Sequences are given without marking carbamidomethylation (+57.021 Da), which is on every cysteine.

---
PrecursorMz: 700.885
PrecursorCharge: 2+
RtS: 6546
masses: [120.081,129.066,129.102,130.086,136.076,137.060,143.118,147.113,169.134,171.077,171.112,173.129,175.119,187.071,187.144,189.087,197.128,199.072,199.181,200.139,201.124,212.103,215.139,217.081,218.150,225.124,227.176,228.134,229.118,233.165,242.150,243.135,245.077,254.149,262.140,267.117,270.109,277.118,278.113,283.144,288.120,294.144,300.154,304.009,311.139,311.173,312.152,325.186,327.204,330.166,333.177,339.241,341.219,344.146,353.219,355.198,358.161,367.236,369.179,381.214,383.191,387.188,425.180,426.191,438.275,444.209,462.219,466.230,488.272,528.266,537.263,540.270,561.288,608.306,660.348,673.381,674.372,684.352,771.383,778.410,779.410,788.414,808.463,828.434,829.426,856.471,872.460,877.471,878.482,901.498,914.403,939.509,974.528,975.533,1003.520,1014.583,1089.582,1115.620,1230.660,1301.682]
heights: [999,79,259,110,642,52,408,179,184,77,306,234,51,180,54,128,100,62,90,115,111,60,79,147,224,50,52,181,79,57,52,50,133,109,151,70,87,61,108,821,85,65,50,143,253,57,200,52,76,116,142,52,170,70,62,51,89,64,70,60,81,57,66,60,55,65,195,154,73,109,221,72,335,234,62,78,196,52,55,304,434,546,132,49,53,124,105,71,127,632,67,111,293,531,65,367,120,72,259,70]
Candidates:
1. VAN(deam)TIINIVEDAK (very strong, 99%)
Monoisotopic mass: 1399.7559 Da; Share of listed intensity explained: 34%; Bonds covered: 11 of 12; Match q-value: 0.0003; Measured neutral mass: 1399.755 Da; Order not fixed by the main ion series: N3-T4
Peak annotations: y1-H2O at 129.102 | y1-NH3 at 130.086 | a2 at 143.118 | y1 at 147.113 | b2 at 171.112 | y2-H2O at 200.139 | y2-NH3 at 201.124 | y2 at 218.150 | int AN(deam)T-H2O at 270.109 | int AN(deam)T at 288.120 | int NIV at 327.204 | int N(deam)TI at 330.166 | y3 at 333.177 | int IIN at 341.219 | int VED at 344.146 | b4-H2O at 369.179 | b4 at 387.188 | y4-H2O at 444.209 | y4 at 462.219 | y5 at 561.288 | y6 at 674.372 | y7-NH3 at 771.383 | y7 at 788.414 | y8 at 901.498 | y9 at 1014.583 | y11 at 1230.660 | y12 at 1301.682

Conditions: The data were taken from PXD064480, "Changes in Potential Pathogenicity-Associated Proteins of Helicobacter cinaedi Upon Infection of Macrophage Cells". Taxonomy: Helicobacter cinaedi CCUG 18818 = ATCC BAA-847. The sample: strain: ATCC BAA-847. Proteins were subjected to digestion with trypsin. MS/MS acquired on Q Exactive HF.